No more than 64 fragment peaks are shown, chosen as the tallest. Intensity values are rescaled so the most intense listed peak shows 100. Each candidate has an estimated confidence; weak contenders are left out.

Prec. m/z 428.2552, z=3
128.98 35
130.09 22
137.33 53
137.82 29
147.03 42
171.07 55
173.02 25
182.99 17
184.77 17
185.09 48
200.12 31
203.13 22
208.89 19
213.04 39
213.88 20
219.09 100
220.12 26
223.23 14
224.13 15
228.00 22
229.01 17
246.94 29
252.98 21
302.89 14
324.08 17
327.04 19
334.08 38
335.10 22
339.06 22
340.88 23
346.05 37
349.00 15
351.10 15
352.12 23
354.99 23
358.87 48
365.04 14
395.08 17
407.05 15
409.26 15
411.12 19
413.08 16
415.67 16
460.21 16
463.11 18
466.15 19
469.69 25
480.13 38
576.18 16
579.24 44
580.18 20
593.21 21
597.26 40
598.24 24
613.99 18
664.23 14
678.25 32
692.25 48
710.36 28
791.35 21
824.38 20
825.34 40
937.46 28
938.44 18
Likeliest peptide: FVVLNLHDVVK
Match confidence: near certain, 99%
Lower-ranked matches: -
Modified residues: none
Calculated monoisotopic mass: 1281.7445 Da
Bonds covered: 7 of 10
Protein match: KGK family protein (Tery_4019, Q10XI7)
Location: 10-20
Organism: Trichodesmium erythraeum
Measured neutral mass: 1281.744 Da
Labelled peaks: y1-H2O at 128.98; y1 at 147.03; y3++ at 173.02; a2 at 219.09; b3 at 346.05; y4 at 460.21; b8++ or y8++ at 469.69; y5 at 597.26; y6 at 710.36; y7 at 824.38; y8 at 937.46

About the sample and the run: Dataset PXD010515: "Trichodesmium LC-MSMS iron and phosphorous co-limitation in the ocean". The biological material was derived from Trichodesmium erythraeum IMS101. The sample: strain: IMS101. The peptides come from proteins digested with trypsin. Instrument: Orbitrap Fusion. Expect fragment mass errors of up to 0.5 m/z.